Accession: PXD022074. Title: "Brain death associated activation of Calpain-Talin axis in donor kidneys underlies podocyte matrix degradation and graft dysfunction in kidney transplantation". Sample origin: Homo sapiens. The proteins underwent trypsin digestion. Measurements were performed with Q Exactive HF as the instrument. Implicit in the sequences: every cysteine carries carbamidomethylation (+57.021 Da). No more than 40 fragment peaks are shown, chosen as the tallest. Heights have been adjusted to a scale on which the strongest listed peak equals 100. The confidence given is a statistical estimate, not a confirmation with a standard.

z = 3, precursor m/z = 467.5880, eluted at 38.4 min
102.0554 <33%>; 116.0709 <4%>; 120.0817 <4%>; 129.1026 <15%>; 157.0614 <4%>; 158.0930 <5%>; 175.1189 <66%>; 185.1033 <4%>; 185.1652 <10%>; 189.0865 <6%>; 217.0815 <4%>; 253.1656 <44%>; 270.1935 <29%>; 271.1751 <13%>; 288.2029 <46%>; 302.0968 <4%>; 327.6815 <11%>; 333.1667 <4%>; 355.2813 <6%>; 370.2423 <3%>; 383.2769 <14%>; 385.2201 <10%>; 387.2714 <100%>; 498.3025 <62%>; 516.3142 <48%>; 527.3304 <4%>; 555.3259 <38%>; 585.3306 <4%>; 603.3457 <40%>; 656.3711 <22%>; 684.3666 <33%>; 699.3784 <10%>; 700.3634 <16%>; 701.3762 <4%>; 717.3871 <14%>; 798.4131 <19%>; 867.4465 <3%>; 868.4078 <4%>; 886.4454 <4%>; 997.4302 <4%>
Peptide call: IRIN[Deamidated]GENSEVIR
Probability: 99%
Molecular formula: C58H101N19O21
Theoretical neutral mass: 1399.7419 Da
Intensity explained: 91%
Backbone bonds with an ion: 10 of 11
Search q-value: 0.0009
Species: Homo sapiens
Neutral mass: 1399.742 Da
Order not shown by the fragments: I1-R2
Marked peaks: 102.0554: Imm-E | 158.0930: y1-NH3 | 175.1189: y1 | 189.0865: int(SE-CO) | 217.0815: int(SE) | 253.1656: b2-NH3 | 270.1935: b2 | 271.1751: y2-NH3 | 288.2029: y2 | 302.0968: int(N[Deamidated]GE) | 355.2813: a3 | 370.2423: y3-NH3 | 383.2769: b3 | 385.2201: int(RIN[Deamidated]) | 387.2714: y3 | 498.3025: b4 | 516.3142: y4 | 527.3304: a5 | 555.3259: b5 | 585.3306: y5-H2O | 603.3457: y5 | 656.3711: a6 | 684.3666: b6 | 699.3784: y6-H2O | 700.3634: y6-NH3 | 717.3871: y6 | 798.4131: b7 | 868.4078: b8-NH3